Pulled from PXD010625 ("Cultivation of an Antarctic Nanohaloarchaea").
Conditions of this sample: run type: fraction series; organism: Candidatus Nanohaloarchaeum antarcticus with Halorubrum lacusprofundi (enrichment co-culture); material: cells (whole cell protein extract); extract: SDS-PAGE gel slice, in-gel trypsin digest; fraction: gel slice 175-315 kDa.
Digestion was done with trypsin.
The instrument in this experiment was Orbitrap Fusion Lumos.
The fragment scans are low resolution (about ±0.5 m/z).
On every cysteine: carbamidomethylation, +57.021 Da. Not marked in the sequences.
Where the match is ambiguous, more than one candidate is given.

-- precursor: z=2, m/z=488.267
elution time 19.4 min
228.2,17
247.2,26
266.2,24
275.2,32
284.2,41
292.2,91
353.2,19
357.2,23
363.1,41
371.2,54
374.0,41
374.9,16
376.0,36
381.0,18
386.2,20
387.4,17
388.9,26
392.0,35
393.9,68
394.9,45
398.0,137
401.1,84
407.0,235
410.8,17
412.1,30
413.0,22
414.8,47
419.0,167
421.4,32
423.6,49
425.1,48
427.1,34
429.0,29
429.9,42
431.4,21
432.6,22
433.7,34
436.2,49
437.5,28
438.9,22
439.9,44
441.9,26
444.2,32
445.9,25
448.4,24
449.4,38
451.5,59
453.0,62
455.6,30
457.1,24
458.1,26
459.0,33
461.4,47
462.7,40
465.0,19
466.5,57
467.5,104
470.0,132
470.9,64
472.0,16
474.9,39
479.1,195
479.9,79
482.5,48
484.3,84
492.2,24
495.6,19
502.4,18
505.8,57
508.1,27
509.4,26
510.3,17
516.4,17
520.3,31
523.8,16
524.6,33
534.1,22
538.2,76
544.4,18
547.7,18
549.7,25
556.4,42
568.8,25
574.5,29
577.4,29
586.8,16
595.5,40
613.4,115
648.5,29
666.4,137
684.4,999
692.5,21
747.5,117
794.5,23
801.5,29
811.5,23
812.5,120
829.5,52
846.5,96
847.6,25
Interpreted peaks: 284.2 -> y2+ +HK, 371.2 -> y3+ +S, 484.3 -> y4+ +L, 613.4 -> y5+ +E, 684.4 -> y6+ +A, 812.5 -> y7+ +K, 407.0 -> y7++, 292.2 -> b2+ +YK, 363.1 -> b3+ +A, 492.2 -> b4+ +E, 829.5 -> b7+ +LSH, 266.2 -> y2-H2O+, 666.4 -> y6-H2O+, 794.5 -> y7-H2O+, 275.2 -> b2-NH3+, 811.5 -> b7-H2O+, 479.1 -> prec-H2O++
Top candidate: YKAELSHK 0.99
Modifications: none | Elemental formula: C44H70N12O13 | Monoisotopic mass: 974.5185 Da | Intensity explained: 41% | Backbone bonds with an ion: 7 of 7 | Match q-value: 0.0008 | Neutral mass: 974.519 Da | Order taken from the database: none